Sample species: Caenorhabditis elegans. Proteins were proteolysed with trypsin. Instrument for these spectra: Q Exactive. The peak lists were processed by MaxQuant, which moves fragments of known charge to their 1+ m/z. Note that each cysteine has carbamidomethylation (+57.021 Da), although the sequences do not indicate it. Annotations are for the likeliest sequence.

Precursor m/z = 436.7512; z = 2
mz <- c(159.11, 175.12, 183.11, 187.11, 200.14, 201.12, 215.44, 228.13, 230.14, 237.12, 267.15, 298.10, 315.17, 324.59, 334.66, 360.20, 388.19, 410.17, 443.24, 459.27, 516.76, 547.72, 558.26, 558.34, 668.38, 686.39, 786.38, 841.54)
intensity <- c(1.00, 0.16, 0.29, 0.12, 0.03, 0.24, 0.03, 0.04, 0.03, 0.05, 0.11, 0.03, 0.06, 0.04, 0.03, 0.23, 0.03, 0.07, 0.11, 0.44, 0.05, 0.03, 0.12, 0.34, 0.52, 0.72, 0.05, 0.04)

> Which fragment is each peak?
{"y3 +NRA": 360.20, "y4 +V": 459.27, "y4++": 230.14, "y5 +V": 558.34, "y6 +Q": 686.39, "b2 +SV": 187.11, "b3 +Q": 315.17, "a2": 159.11, "internal VQ-CO": 200.14, "internal VQ": 228.13}

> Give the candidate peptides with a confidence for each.
SVQVVNRA
Confidence: 0.98

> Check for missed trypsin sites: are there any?
Count: 1. Location: after R7.